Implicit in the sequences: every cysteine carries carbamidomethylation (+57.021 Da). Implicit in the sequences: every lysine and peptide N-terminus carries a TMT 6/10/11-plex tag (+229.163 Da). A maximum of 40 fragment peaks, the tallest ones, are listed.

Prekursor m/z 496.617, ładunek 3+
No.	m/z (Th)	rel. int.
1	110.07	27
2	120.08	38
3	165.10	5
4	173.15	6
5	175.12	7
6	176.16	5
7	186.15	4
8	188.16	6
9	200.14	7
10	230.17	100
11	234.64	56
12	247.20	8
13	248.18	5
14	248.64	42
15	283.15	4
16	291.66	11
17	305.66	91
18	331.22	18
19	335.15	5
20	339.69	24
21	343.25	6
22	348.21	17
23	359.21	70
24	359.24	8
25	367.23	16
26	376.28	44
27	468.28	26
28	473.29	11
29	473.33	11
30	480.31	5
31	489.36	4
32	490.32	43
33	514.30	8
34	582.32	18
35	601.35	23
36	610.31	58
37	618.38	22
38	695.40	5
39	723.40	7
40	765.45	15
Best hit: EHNIFQNK (99%)
Molecular formula: C61[13C]8H108N16[15N]2O18; Matched intensity: 74%; Bond coverage: 7 of 7; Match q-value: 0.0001; Protein match: Kinectin (Ktn1, Q61595); Residues: 389-396; Observed mass: 1486.829 Da
Annotated peaks:
immonium H: 110.07
immonium F: 120.08
tag ion: 230.17
b_2^2: 248.64
b_3^2: 305.66
a_1: 331.22
b_1: 359.21
y_1: 376.28
a_2: 468.28
y_2-NH3: 473.29
y_2: 490.32
a_3: 582.32
y_3-NH3: 601.35
b_3: 610.31
y_3: 618.38
a_4: 695.40
b_4: 723.40
y_4: 765.45

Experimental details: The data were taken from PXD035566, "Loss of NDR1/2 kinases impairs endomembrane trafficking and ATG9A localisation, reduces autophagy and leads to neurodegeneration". Material from Mus musculus was analysed. Sample conditions: strain: C57BL/6J background; material: hippocampus; time: postnatal day 20; extract: total proteome (phospho-enrichment flow-through), high-pH reversed-phase fraction; tmt mix: 5 control and 5 Ndr1/2 double knockout hippocampi; fraction: high-pH fraction 4. Digestion protease: trypsin. Note that the data were acquired on Orbitrap Eclipse with HCD fragmentation.